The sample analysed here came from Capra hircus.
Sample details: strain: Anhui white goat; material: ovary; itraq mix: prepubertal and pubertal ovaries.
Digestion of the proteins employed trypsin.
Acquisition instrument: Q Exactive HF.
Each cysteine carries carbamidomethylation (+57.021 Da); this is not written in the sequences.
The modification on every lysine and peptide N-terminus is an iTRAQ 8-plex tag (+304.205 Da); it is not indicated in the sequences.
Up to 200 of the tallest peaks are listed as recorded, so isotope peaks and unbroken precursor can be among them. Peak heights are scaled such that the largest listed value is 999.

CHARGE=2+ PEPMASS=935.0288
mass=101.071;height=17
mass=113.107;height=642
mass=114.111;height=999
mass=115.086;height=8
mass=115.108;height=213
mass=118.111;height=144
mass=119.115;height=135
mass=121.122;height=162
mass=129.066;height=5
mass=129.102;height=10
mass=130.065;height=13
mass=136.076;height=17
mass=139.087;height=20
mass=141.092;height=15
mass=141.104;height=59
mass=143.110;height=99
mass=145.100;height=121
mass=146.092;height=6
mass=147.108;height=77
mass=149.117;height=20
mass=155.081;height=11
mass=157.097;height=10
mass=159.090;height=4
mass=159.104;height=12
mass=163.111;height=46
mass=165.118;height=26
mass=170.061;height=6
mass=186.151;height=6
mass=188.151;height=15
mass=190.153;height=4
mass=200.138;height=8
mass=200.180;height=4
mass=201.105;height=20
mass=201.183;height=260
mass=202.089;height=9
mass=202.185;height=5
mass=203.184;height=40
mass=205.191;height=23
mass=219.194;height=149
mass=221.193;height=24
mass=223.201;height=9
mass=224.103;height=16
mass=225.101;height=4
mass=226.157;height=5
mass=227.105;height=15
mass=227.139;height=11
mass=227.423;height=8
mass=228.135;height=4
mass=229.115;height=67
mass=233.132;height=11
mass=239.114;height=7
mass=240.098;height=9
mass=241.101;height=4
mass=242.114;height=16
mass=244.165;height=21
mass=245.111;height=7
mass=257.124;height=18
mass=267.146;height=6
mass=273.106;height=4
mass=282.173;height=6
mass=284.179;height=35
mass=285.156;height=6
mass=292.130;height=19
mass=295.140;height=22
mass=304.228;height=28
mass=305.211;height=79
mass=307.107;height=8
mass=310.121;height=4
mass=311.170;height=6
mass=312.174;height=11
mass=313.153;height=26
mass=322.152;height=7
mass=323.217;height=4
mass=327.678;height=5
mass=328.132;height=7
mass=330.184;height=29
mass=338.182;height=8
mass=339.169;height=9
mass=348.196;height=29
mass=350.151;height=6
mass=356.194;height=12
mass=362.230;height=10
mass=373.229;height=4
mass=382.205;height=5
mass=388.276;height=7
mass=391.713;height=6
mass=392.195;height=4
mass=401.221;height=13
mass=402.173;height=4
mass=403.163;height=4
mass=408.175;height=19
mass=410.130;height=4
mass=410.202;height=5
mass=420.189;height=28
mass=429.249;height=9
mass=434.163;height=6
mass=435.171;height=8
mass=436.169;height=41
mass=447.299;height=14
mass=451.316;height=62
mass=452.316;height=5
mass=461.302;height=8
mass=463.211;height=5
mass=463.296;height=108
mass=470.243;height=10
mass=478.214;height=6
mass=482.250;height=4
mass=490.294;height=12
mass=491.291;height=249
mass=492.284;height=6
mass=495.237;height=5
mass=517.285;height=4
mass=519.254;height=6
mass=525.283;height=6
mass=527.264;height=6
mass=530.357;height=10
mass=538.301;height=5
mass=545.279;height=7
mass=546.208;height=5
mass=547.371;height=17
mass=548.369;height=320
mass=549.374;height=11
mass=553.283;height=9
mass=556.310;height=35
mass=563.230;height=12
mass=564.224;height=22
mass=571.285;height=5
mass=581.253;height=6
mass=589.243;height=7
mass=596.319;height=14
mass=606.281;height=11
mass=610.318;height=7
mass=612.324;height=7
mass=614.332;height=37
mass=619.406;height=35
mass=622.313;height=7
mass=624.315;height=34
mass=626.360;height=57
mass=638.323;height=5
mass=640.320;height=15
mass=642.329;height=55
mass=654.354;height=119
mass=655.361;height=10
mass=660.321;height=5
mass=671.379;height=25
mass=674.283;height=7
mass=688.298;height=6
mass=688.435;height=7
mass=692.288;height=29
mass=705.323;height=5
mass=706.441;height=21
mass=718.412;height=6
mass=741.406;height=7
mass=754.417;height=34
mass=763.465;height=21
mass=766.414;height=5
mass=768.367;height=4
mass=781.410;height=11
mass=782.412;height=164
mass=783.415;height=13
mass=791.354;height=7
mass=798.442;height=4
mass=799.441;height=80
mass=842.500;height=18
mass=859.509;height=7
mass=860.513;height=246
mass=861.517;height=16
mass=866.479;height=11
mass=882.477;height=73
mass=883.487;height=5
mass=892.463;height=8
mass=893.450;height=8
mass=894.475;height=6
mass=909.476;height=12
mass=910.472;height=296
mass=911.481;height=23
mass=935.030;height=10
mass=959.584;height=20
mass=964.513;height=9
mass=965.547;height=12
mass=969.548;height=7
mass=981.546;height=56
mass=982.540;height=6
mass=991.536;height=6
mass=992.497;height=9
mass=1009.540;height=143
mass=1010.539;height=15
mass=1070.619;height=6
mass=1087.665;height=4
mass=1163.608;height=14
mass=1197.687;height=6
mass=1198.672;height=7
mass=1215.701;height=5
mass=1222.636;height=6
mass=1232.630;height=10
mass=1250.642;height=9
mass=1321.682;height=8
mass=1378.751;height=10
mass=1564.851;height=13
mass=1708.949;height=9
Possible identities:
1. WYQQVPGSAPK (confident, 99%)
PTMs: only the fixed ones | Calculated monoisotopic mass: 1868.0406 Da | Precursor mass error: +1.3 ppm | Share of listed intensity explained: 67% | Cleavages seen: 10 of 10 | Termini: one end was not made by the enzyme | Order not shown by the fragments: none
Peaks accounted for: 101.071 Imm-Q, 113.107 tag reporter, 114.111 tag reporter, 115.108 tag reporter, 118.111 tag reporter, 119.115 tag reporter, 121.122 tag reporter, 136.076 Imm-Y, 155.081 int PG, 159.090 Imm-W, 200.138 int QV-CO, 224.103 int PGS-H2O, 228.135 int QV, 242.114 int PGS, 257.124 int QQ, 292.130 int YQ, 305.211 tag ion, 356.194 int QQV, 373.229 y(5)-H2O^2, 382.205 int QVPG, 410.202 int PGSAP, 420.189 int YQQ, 451.316 y(1), 452.316 y(1) isotope, 463.296 a(1), 491.291 b(1), 519.254 int YQQV, 530.357 y(2)-H2O, 548.369 y(2), 549.374 y(2) isotope, 619.406 y(3), 626.360 a(2), 654.354 b(2), 655.361 b(2) isotope, 688.435 y(4)-H2O, 706.441 y(4), 754.417 a(3), 763.465 y(5), 782.412 b(3), 783.415 b(3) isotope, 842.500 y(6)-H2O, 860.513 y(6), 861.517 y(6) isotope, 882.477 a(4), 883.487 a(4) isotope, 892.463 b(4)-H2O, 893.450 b(4)-NH3, 910.472 b(4), 911.481 b(4) isotope, 935.030 prec^2, 959.584 y(7), 981.546 a(5), 991.536 b(5)-H2O, 1009.540 b(5), 1010.539 b(5) isotope, 1070.619 y(8)-NH3, 1163.608 b(7), 1197.687 y(9)-H2O, 1198.672 y(9)-NH3, 1215.701 y(9), 1232.630 b(8)-H2O, 1250.642 b(8), 1321.682 b(9), 1378.751 y(10)